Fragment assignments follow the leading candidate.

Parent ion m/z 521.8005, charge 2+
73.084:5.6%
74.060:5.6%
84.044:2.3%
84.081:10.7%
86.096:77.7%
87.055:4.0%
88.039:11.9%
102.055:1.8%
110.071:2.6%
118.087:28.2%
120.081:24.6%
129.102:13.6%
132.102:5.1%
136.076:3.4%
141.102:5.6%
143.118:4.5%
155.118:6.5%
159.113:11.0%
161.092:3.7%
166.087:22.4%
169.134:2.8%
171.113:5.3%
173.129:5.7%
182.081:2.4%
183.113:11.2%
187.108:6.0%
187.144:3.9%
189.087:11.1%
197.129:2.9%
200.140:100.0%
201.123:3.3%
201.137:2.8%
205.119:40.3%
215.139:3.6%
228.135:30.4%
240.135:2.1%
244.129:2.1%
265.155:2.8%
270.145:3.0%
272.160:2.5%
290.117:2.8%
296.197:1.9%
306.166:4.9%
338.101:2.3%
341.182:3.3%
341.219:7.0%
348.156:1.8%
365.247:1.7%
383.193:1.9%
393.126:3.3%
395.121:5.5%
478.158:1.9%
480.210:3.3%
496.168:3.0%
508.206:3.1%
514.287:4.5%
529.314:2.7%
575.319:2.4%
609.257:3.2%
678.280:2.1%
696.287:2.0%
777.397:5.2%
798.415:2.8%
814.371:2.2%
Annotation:
  132.102 y1
  514.287 y5
  215.139 b2
  529.314 b4
  798.415 b7
  197.129 b2-H2O
  187.144 a2
  74.060 imm. T
  84.081 imm. K-NH3
  86.096 imm. L/I
  88.039 imm. D
Candidates, best first:
1) ITKWPGDIL (90%)
Molecular formula: C50H79N11O13
Monoisotopic mass: 1041.5859 Da
Mass error: +0.5 ppm
Share of listed intensity explained: 23%
Bonds covered: 4 of 8
Protein match: ATP-binding cassette sub-family F member 2 (ABCF2, Q9UG63)
Protein positions: 591-599
Species: Homo sapiens
Measured neutral mass: 1041.586 Da
Residues whose order the peaks leave open: I1-T2, K3-W4, P5-D7

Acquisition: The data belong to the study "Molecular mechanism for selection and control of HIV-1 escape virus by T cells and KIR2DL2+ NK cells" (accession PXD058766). The study's record names Homo sapiens and Human immunodeficiency virus 1. Recorded for this sample: strain: CD4.221-C*12:02; material: B lymphoblastoid cells; treatment: HIV-1 NL4-3 PolV472A infection; genotype: virus Pol V472A mutant; time: 3 days post infection; extract: HLA class I peptides (W6/32 immunoprecipitation); fraction: even fraction pool. Protease treatment was omitted before the peptides were measured. Measurements were performed with Q Exactive HF as the instrument.